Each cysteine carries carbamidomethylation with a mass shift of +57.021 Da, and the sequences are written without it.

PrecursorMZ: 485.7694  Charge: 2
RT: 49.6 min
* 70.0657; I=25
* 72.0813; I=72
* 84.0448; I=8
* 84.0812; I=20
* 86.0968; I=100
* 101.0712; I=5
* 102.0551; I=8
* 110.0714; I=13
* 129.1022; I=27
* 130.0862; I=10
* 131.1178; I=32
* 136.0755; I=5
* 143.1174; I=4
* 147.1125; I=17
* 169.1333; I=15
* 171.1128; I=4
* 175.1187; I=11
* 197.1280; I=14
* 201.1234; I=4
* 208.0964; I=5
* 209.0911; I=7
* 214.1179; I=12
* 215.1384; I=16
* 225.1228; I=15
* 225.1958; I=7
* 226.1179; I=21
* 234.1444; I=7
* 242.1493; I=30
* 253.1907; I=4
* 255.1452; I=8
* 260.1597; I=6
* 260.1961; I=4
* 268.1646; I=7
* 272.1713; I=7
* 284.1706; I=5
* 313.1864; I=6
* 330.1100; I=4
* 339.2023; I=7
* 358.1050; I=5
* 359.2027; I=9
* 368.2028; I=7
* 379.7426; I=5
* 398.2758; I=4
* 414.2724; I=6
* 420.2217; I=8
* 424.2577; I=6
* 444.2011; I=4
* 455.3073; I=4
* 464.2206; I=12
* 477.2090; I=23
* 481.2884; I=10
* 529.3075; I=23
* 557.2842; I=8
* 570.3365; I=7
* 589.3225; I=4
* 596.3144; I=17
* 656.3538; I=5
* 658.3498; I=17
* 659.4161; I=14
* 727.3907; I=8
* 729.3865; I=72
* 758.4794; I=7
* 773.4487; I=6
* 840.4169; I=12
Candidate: LQAEGLSPR (confidence 0.99)
Elemental formula: C41H71N13O14; Matched intensity: 41%; Bond coverage: 6 of 8; Measured neutral mass: 969.524 Da; Residues the ladder does not order: L1-Q2, G5-L6
Labelled peaks:
70.0657 → immonium P
84.0448 → immonium E-H2O
86.0968 → immonium L/I
101.0712 → immonium Q
102.0551 → immonium E
175.1187 → y1
225.1228 → b2-NH3
242.1493 → b2
255.1452 → y2-NH3
272.1713 → y2
313.1864 → b3
359.2027 → y3
420.2217 → y8-H2O^2+
529.3075 → y5
658.3498 → y6
729.3865 → y7
840.4169 → y8-NH3

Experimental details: Origin (species): Mus musculus. Recorded for this sample: material: whole brain lysate immunoprecipitate; treatment: anti-Gαo IP, GDP; dose: 100 µM nucleotide; extract: gel plug in-gel tryptic digest. Enzymatic digestion was performed using trypsin. The peptide ions were fragmented by HCD; the mass spectrometer was Q Exactive Plus.